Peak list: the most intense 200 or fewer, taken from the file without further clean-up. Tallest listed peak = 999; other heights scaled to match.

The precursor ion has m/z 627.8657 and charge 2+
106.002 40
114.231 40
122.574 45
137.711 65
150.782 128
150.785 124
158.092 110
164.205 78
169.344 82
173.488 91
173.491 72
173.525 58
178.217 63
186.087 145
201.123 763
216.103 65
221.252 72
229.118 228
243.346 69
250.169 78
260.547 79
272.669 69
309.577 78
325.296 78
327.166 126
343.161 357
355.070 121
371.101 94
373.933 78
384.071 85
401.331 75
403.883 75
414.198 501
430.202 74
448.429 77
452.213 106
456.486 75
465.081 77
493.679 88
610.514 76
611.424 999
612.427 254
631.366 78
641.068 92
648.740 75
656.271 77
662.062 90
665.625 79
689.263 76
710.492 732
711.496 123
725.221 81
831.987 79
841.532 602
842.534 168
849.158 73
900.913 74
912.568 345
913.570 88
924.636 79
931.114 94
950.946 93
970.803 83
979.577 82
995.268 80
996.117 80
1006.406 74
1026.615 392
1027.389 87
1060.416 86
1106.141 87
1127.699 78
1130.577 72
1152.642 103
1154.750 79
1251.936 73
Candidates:
1. DINAMVPLIIR	0.99
Modifications: none
Elemental formula: C56H99N15O15S
Error: +0.2 ppm
Intensity explained: 54%
Cleavages seen: 5 of 10
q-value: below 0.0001
From protein: Elongation factor 3 (CHLRE_04g222700v5, A8ISZ1)
Stretches of unproven order: D1-I2, P7-R11
Peaks accounted for:
  158.09 y1-NH3
  186.09 NA internal
  201.12 a2
  229.12 b2
  343.16 b3
  414.20 b4
  611.42 y5
  612.43 y5 M+1
  710.49 y6
  711.50 y6 M+1
  841.53 y7
  842.53 y7 M+1
  912.57 y8
  913.57 y8 M+1
  1026.62 y9

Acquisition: The sample was taken from Chlamydomonas reinhardtii. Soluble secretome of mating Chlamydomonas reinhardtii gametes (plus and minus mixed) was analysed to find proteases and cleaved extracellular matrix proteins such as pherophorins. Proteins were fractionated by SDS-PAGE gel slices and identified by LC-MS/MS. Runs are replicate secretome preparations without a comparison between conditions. Recorded for this sample: material: soluble secretome of mating gametes; extract: SDS-PAGE gel slice, tryptic digest. enzyme=trypsin. These spectra were measured on Orbitrap Fusion.